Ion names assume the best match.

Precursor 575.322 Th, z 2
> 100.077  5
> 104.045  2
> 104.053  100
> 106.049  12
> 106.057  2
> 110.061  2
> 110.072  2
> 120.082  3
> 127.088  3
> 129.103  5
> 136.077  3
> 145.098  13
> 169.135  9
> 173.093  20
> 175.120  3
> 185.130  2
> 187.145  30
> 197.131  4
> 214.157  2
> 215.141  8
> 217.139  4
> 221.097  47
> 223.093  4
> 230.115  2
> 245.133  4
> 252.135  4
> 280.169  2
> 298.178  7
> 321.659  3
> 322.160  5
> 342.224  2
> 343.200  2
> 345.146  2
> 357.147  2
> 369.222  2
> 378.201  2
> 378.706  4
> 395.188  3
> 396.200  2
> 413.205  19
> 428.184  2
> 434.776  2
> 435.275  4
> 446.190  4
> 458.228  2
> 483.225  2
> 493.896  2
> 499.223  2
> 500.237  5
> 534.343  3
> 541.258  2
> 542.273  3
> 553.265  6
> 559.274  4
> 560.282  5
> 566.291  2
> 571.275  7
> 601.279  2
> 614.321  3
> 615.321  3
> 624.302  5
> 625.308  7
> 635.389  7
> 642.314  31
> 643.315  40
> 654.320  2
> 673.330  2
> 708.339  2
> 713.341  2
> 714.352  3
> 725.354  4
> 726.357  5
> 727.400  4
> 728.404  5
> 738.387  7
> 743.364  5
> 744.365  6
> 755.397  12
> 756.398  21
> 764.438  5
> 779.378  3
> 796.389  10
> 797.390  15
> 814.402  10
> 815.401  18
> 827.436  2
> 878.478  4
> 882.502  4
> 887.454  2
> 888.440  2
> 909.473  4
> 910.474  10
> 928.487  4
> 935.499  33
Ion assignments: 175.120: y1, 435.275: y3, 534.343: y4, 635.389: y5, 764.438: y6, 878.478: y7, 935.499: y8, 215.141: b2, 197.131: b2-H2O, 187.145: a2, 120.082: immonium F
ID: TLGNETVLFR (confidence 0.90)
Cleavages seen: 7 of 9 | Protein: CO-methylating acetyl-CoA synthase corrinoid iron-sulfur protein large subunit (SAMN02745219_00979, A0A1M6DNA6) | Residues: 74-83 | Stretches of unproven order: T1-L2, L8-F9

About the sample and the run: Organism of origin: Desulfofundulus sp. TPOSR. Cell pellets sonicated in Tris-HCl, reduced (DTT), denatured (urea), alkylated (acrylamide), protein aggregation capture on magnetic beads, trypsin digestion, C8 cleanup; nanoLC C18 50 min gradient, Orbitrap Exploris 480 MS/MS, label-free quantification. The sample: strain: TPOSR (DSM 110707); genome: GCF_011393055.1; material: cells; treatment: methanol (20 mM) as electron donor; time: mid-exponential phase. The proteins had been digested by trypsin. Precursors were fragmented using HCD; instrument: Orbitrap Exploris 480.